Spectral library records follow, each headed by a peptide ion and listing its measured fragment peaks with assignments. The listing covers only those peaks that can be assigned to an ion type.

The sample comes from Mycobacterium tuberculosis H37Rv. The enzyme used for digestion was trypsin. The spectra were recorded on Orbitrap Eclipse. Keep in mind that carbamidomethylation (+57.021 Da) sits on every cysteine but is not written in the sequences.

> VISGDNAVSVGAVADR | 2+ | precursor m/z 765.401
(175.119,40) "y1+"
(185.165,48) "a2+"
(213.160,16) "b2+"
(361.186,8) "y3+"
(460.257,8) "y4+"
(588.313,39) "y6+"
(687.378,22) "y7+"
(774.413,100) "y8+"
(873.481,62) "y9+"
(944.517,23) "y10+"
(1058.558,31) "y11+"
(1173.575,12) "y12+"
(1230.622,18) "y13+"
(1300.619,8) "y14-NH3+"
(1317.644,62) "y14+"
Reliability: confident, 99%